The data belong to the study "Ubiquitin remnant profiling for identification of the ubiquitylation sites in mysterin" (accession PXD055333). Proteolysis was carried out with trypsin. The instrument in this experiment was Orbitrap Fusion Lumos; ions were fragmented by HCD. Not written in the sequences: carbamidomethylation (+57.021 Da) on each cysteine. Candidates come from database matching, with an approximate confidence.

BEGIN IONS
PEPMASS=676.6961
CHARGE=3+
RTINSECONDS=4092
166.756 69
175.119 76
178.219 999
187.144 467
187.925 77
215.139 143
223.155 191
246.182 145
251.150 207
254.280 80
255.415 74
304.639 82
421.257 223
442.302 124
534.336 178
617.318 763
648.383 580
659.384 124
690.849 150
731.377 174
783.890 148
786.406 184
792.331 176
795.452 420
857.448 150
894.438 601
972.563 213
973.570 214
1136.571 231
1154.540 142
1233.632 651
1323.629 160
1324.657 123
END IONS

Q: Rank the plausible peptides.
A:
1. HLAVLNFPK(gg)YCEPVVK (99%)

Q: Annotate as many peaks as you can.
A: {"y2": 246.182, "y4": 442.302, "y6": 731.377, "y7": 894.438, "y8": 1136.571, "y9": 1233.632, "y9^2": 617.318, "y10^2": 690.849, "b2": 251.150, "b4": 421.257, "b5": 534.336, "b6": 648.383, "b7": 795.452, "a2": 223.155, "int(PK(gg)YCE)": 792.331}

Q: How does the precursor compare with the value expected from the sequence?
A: The m/z should be 676.6960 in theory, so the error is +0.1 ppm.